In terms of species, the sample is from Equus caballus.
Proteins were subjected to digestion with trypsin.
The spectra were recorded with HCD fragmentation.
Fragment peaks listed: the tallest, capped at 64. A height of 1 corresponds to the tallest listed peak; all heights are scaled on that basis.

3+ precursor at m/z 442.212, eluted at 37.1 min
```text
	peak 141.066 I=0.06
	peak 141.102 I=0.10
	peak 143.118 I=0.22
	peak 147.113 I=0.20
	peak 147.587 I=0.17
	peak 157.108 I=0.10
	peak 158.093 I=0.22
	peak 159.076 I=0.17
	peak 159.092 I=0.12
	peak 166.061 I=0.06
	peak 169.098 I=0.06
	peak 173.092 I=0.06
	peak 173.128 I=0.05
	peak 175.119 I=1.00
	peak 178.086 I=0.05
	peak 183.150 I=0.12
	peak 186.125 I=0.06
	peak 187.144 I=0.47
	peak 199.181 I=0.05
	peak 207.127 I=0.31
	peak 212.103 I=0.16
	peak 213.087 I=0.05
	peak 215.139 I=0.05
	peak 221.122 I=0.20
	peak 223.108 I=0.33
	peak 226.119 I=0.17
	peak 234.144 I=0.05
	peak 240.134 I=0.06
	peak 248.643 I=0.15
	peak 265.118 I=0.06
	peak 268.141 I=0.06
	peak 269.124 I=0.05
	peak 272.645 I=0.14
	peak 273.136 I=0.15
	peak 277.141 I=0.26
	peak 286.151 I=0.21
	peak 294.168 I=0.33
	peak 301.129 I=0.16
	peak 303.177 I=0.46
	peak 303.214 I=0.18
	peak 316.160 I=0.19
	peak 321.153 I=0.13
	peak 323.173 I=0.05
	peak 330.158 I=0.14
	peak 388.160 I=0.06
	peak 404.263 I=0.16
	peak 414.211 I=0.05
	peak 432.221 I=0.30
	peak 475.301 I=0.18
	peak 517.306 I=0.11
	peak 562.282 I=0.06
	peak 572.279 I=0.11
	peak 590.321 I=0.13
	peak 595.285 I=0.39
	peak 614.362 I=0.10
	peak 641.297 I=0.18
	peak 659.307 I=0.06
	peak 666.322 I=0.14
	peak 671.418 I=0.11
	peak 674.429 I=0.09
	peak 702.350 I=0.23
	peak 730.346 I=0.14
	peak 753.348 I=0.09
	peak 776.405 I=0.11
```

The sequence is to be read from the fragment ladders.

Charge 3+ and m/z 442.212 put the neutral mass of the precursor at 1323.614 Da.

y series | from C-terminus | start H2O + H+ (19.018):
y1 175.119: +156.101 = R
y2 303.177: +128.058 = Q
y3 432.221: +129.044 = E
y4 595.285: +163.064 = Y
y5 666.322: +71.037 = A
y6 753.348: +87.026 = S
Difference between MH+ and the last y ion: 571.27 = unidentified residues

The b series is read from the N-terminus and starts from a proton (1.007):
b2 294.168: +293.161 = possibly H + R
b4 572.279: +278.111 = possibly F + M
b5 659.307: +87.028 = S
b6 730.346: +71.039 = A

Putting the steps together: {293.161}{278.111}SAYEQR. This is not a full sequence.

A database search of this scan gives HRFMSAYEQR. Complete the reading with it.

293.161 Da is HR, whose residues add up to 293.160.
278.111 Da is FM, whose residues add up to 278.109.
The whole peptide comes to 1323.614 Da, against 1323.614 measured.

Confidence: firm, 99%
Assignments:
y(1)	175.119
y(2)	303.177
y(4)	595.285
b(2)	294.168
y(3)	432.221
b(2)-17	277.141
a(6)	702.350
y(1)-17	158.093
y(2)-17	286.151
b(3)(2+)	221.122
b(5)-18	641.297
internal SA	159.076
b(2)(2+)	147.587
y(5)	666.322
b(6)	730.346
b(5)(2+)	330.158
b(5)-18(2+)	321.153
b(4)	572.279
y(1)-18	157.108
y(6)	753.348
internal SA-18	141.066
b(5)	659.307
y(3)-18	414.211
Looks chimeric with: SYHYWDATKR [z=3] - y(2) 303.214, b(3) 388.160, y(3) 404.263, y(4) 475.301, y(6) 776.405